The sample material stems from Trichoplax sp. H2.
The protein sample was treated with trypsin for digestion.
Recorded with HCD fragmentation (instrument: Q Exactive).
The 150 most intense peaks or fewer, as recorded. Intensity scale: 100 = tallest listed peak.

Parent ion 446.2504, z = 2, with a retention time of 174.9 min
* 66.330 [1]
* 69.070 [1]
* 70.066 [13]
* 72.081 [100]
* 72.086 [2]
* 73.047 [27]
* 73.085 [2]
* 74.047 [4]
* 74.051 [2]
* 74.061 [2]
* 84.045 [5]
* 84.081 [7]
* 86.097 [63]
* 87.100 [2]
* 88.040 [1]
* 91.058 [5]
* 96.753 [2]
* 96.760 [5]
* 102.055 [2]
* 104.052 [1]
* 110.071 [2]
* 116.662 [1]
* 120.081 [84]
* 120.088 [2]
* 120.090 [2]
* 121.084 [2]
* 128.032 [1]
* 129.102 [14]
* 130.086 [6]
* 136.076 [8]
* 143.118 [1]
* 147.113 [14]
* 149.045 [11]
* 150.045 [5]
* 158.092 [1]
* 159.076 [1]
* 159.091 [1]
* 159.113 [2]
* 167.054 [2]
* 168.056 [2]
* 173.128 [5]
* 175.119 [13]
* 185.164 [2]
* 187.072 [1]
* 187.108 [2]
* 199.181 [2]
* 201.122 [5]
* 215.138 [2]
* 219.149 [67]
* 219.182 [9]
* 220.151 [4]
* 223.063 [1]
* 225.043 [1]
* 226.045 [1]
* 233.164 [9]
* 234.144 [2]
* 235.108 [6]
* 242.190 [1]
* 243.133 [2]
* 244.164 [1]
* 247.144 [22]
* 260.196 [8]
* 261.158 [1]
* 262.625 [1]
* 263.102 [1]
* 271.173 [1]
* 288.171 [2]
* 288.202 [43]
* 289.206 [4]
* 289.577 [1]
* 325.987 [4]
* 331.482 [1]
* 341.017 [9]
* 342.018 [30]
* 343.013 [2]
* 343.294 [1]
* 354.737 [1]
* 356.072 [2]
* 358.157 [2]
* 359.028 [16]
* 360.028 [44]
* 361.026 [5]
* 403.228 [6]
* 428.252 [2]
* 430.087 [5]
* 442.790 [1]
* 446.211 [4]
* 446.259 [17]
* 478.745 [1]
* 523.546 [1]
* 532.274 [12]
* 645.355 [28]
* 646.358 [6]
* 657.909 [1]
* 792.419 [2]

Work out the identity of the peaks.
175.119 -> y1 | 288.202 -> y2 | 403.228 -> y3 | 532.274 -> y4 | 645.355 -> y5 | 792.419 -> y6 | 247.144 -> b2 | 158.092 -> y1-NH3 | 271.173 -> y2-NH3 | 219.149 -> a2 | 215.138 -> internal LE-CO | 233.164 -> internal FL-CO | 243.133 -> internal LE | 261.158 -> internal FL | 72.081 -> Imm-V | 84.045 -> Imm-E-H2O | 86.097 -> Imm-L/I | 88.040 -> Imm-D | 102.055 -> Imm-E | 120.081 -> Imm-F | 73.085 -> Imm-V+i | 87.100 -> Imm-L/I+i | 121.084 -> Imm-F+i | 220.151 -> a2+i | 289.206 -> y2+i | 646.358 -> y5+i

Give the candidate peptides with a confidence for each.
VFLEDLR
Probability correct: 99%

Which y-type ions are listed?
y1, y2, y3, y4, y5 and y6.